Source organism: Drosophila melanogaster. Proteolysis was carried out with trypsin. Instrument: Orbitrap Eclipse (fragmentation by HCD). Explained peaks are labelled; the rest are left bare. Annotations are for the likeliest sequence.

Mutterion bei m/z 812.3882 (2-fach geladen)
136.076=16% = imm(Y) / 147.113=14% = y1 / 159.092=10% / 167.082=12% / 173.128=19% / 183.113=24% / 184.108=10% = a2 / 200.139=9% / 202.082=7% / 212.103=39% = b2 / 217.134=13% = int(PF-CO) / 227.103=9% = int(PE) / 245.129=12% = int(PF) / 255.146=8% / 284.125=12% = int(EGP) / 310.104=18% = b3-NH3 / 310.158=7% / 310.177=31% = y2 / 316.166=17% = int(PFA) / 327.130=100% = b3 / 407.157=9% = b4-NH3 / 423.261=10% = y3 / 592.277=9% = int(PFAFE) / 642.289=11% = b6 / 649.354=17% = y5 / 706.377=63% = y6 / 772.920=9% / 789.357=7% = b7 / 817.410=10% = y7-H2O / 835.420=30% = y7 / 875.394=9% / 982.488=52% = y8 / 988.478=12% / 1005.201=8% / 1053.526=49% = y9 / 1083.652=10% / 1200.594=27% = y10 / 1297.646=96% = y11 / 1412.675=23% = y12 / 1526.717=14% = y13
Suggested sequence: PNDPFAFEGPEIYK
Est. probability: 0.99
Competing matches: none close
Modified residues: none
Calculated mass: 1622.7617 Da
Matched intensity: 83%
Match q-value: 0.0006
From protein: Nucleosome assembly protein NAP-1 (Nap1, Q24150)
Cleavage: one end was not made by the enzyme
Stretches of unproven order: P10-E11